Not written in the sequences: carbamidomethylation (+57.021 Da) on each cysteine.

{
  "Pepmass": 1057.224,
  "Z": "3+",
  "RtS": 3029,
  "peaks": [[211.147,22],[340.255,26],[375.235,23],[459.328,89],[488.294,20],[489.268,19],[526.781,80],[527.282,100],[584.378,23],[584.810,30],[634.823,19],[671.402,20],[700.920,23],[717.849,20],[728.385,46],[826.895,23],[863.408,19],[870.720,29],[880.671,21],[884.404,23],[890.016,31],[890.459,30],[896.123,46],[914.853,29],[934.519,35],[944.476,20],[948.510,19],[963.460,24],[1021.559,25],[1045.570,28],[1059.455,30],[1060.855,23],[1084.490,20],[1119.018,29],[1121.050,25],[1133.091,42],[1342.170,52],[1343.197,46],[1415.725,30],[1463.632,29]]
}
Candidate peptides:
- LLLFPFLSPQKDPEIYTDPEVFKYNR 60%
Marked peaks: y8^2+i at 527.282, y8^2 at 526.781, y22^2 at 1342.170, y23^2 at 1415.725, b3 at 340.255, b5 at 584.378, y10^2 at 634.823

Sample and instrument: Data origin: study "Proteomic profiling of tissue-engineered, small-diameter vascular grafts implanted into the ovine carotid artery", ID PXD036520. Origin (species): Ovis aries. Digestion enzyme: trypsin. The spectra were recorded on timsTOF Pro.